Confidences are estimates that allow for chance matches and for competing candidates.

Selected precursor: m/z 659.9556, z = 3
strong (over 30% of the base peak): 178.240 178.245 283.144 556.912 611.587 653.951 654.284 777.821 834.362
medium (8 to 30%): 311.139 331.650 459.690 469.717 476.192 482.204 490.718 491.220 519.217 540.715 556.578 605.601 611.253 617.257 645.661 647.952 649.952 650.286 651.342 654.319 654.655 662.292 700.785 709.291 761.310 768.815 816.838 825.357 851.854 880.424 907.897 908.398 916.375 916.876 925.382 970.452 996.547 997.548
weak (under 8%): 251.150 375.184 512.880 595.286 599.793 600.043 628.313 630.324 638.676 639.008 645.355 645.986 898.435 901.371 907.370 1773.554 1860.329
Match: YFLHQSHEEREHAEK and a calcium ion in place of two protons (+37.947 Da), position not fixed by the fragments
Confidence: highly likely
Protein match: Ferritin heavy chain (FTH1, P02794) | Species: Homo sapiens
Peak annotations: y7 (898.435) | y11++ (709.291) | y12++ (777.821) | y13++ (834.362) | y13+++ (556.578) | y14++ (907.897) | y14+++ (605.601) | b2 (311.139) | b8++ (540.715) | b13++ (851.854) | b14++ (916.375) | y5-H2O (595.286) | y7-H2O (880.424) | y12-H2O++ (768.815) | y13-H2O++ (825.357) | b14-H2O++ (907.370) | a2 (283.144) | precursor-H2O+++ (653.951) | precursor-NH3+++ (654.284) | LH internal (251.150) | y13+++ iso1 (556.912) | y14++ iso1 (908.398) | b14++ iso1 (916.876)

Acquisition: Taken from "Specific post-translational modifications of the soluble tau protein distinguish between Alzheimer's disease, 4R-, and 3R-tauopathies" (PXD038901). The sample under study is from Homo sapiens. Digestion: trypsin. Instrument = Orbitrap Fusion Lumos; fragmentation = HCD.